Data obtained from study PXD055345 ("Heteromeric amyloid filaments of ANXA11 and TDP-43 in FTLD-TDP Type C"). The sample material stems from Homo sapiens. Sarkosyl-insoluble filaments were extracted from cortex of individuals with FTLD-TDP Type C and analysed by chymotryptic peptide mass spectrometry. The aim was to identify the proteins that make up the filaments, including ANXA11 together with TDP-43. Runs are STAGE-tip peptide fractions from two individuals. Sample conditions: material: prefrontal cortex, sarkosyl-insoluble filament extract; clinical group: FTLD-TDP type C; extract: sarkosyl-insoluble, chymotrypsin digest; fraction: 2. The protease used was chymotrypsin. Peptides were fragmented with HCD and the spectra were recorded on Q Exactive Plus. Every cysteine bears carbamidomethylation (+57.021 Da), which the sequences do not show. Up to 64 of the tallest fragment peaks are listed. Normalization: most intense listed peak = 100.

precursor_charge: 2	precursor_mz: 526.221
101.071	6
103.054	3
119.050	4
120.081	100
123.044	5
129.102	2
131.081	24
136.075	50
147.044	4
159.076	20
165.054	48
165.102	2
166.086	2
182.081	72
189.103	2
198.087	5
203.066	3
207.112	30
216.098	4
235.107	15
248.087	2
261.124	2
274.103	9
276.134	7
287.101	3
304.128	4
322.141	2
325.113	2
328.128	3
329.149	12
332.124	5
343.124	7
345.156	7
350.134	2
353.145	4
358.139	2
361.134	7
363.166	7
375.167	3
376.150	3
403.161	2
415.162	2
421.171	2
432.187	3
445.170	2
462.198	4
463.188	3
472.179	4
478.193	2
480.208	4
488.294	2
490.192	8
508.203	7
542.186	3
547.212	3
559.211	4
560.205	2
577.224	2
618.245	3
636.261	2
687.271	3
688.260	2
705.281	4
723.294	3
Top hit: SADSFQSFY
Confidence in the match: 0.99
Alternatives: none
Modifications: none | Formula: C48H62N10O17 | Monoisotopic mass: 1050.4294 Da | Intensity explained: 76% | Cleavages seen: 7 of 8 | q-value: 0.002 | Source protein: Syntaxin-binding protein 1 (STXBP1, P61764) | Location: 149-157 | Specificity: one end was not made by the enzyme
Fragment ions:
m/z 101.071: immonium Q
m/z 120.081: immonium F
m/z 131.081: a2
m/z 136.075: immonium Y
m/z 159.076: b2
m/z 182.081: y1
m/z 198.087: int. QS-H2O
m/z 203.066: int. DS
m/z 207.112: int. SF-CO
m/z 216.098: int. QS
m/z 235.107: int. SF
m/z 274.103: b3
m/z 276.134: int. FQ
m/z 329.149: y2
m/z 332.124: int. DSF-H2O
m/z 343.124: b4-H2O
m/z 345.156: int. SFQ-H2O
m/z 350.134: int. DSF
m/z 361.134: b4
m/z 363.166: int. SFQ
m/z 421.171: int. ADSF
m/z 478.193: int. DSFQ
m/z 480.208: a5
m/z 490.192: b5-H2O
m/z 508.203: b5
m/z 618.245: b6-H2O
m/z 636.261: b6
m/z 705.281: b7-H2O
m/z 723.294: b7